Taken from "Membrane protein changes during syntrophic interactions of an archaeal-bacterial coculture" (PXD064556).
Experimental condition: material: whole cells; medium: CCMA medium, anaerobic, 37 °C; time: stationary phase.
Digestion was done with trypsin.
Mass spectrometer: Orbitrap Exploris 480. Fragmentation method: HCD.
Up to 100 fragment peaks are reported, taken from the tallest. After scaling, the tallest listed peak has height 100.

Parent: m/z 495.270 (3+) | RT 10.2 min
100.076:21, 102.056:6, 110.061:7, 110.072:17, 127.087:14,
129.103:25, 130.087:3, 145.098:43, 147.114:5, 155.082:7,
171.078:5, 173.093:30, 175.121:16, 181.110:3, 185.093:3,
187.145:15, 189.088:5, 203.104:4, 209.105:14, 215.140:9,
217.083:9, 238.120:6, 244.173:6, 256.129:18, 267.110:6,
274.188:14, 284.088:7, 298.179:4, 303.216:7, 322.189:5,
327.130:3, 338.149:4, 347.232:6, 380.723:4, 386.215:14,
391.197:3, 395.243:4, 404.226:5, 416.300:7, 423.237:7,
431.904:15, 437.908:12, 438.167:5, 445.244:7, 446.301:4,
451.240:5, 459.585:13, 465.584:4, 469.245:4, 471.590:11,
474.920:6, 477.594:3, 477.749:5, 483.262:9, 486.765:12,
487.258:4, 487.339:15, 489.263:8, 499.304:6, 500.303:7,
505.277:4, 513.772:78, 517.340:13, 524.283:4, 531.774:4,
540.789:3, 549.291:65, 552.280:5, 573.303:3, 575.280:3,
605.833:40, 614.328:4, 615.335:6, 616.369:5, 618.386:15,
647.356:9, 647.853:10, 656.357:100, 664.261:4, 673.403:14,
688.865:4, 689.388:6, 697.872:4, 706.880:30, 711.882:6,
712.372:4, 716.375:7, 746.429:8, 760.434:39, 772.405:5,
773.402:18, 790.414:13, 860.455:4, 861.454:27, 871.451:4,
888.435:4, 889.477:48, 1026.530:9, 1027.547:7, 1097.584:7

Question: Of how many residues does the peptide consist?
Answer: Number of residues: 14.

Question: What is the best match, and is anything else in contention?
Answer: ATTLAHESGEALKR (0.99)

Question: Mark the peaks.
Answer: y12++ at 656.357 | y9++ at 513.772 | y10++ at 549.291 | y8 at 889.477 | a2 at 145.098 | y11++ at 605.833 | y7 at 760.434 | y13++ at 706.880 | b2 at 173.093 | b3-H2O at 256.129 | H immonium at 110.072 | y1 at 175.121 | internal TL-CO at 187.145 | y4 at 487.339 | y6 at 673.403 | internal AH at 209.105 | y12+++ at 437.908 | y13+++ at 471.590 | y12-NH3++ at 647.853 | y9 at 1026.530 | internal ES at 217.083 | internal TL at 215.140 | y12-H2O++ at 647.356 | p-H2O+++ at 489.263 | b2-H2O at 155.082 | internal TLAH at 423.237 | y3 at 416.300 | y2 at 303.216 | y10 at 1097.584 | y8++ at 445.244 | internal HE at 267.110 | E immonium at 102.056 | y4++ at 244.173 | y11+++ at 404.226 | internal LAH at 322.189 | internal ES-CO at 189.088 | internal AHE at 338.149 | internal TT at 203.104 | y7++ at 380.723 | y13-H2O++ at 697.872 | internal TT-H2O at 185.093 | internal AH-CO at 181.110